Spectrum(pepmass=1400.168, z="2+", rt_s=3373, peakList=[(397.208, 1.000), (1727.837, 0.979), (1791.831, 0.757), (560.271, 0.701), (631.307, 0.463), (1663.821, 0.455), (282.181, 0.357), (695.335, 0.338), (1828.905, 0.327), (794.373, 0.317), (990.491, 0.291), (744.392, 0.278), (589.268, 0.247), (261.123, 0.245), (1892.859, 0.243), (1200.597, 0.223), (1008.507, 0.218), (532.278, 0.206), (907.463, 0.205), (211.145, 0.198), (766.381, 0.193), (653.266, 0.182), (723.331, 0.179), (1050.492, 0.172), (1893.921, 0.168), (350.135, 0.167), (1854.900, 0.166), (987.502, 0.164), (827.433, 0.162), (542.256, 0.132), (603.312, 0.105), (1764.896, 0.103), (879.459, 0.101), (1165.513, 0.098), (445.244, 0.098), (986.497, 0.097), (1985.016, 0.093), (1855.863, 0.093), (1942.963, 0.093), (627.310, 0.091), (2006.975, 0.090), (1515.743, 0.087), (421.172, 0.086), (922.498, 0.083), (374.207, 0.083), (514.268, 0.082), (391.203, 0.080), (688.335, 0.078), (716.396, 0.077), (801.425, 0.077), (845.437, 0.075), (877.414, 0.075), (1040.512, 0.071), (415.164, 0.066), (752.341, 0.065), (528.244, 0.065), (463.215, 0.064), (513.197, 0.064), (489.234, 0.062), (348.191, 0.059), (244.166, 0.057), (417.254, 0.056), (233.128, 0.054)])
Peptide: YPLADYALTPDMAIVDANLVM[Oxidation]DM[Oxidation]PK
Chance of being right: 0.99
Modifications: oxidation on M21 and oxidation on M23
Molecular formula: C124H195N27O40S3
Explained intensity: 73%
Bond coverage: 14 of 24
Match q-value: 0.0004
Ion assignments:
- y2, 244.166
- y3, 391.203
- y5, 653.266
- y6, 752.341
- y9, 1050.492
- y10, 1165.513
- y16, 1791.831
- y17, 1892.859
- b2, 261.123
- b3, 374.207
- b4, 445.244
- b5, 560.271
- b6, 723.331
- b7, 794.373
- b8, 907.463
- b9, 1008.507
- y5-64, 589.268
- y6-64, 688.335
- y9-64, 986.497
- y11-64, 1200.597
- y14-64, 1515.743
- y16-64, 1727.837
- b5-18, 542.256
- b9-18, 990.491
- a2, 233.128
- a5, 532.278
- a6, 695.335
- a7, 766.381
- a8, 879.459
- internal PLA, 282.181
- internal YAL, 348.191
- internal ADY, 350.135
- internal PLAD, 397.208
- internal PDMA, 415.164
- internal ADYA, 421.172
- internal LADY, 463.215
- internal PLADYA, 631.307

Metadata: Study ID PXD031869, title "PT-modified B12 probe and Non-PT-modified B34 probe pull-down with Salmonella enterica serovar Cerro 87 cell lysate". Taxonomy: Salmonella enterica subsp. enterica serovar Cerro. Experimental condition: strain: Cerro 87; material: cell lysate pull-down; medium: LB; treatment: PT-modified DNA probe B12 pull-down. Digestion was done with trypsin. The peptides were measured on Q Exactive.